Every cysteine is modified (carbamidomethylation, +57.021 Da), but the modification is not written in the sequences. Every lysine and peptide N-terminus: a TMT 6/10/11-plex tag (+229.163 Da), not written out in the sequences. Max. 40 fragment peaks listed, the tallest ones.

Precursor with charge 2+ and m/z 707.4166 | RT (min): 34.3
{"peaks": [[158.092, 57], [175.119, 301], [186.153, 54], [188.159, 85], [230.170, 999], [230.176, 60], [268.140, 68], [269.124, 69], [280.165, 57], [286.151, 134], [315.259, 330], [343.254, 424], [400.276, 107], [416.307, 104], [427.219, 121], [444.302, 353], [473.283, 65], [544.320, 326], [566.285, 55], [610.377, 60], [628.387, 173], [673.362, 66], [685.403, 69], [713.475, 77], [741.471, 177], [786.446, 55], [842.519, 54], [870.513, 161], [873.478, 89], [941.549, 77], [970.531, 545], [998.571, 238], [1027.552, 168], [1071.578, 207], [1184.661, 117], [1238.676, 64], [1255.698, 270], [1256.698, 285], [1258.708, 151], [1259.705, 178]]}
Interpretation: LTPSLEAGLQR, probability 99%
Elemental formula: C59[13C]4H109N16[15N]O19; Monoisotopic mass: 1412.8190 Da; Precursor mass error: -0.3 ppm; Bonds covered: 9 of 10; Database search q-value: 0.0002; From protein: Vacuolar protein sorting-associated protein 11 homolog (Vps11, D3ZTB4); Position in protein: 921-931; Taxon: Rattus norvegicus; Measured neutral mass: 1412.819 Da
Ion assignments: 175.119 [y_1], 473.283 [y_4], 544.320 [y_5], 673.362 [y_6], 786.446 [y_7], 873.478 [y_8], 970.531 [y_9], 1071.578 [y_10], 343.254 [b_1], 444.302 [b_2], 628.387 [b_4], 741.471 [b_5], 870.513 [b_6], 941.549 [b_7], 998.571 [b_8], 158.092 [y_1-17], 286.151 [y_2-17], 610.377 [b_4-18], 315.259 [a_1], 416.307 [a_2], 713.475 [a_5], 842.519 [a_6], 427.219 [int(PSLE)], 230.170 [intact tag]

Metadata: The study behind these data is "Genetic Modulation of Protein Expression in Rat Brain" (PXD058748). The sample comes from Rattus norvegicus. Experimental condition: material: whole brain. The protease here was trypsin. Note that the data were acquired on Orbitrap Fusion with HCD fragmentation.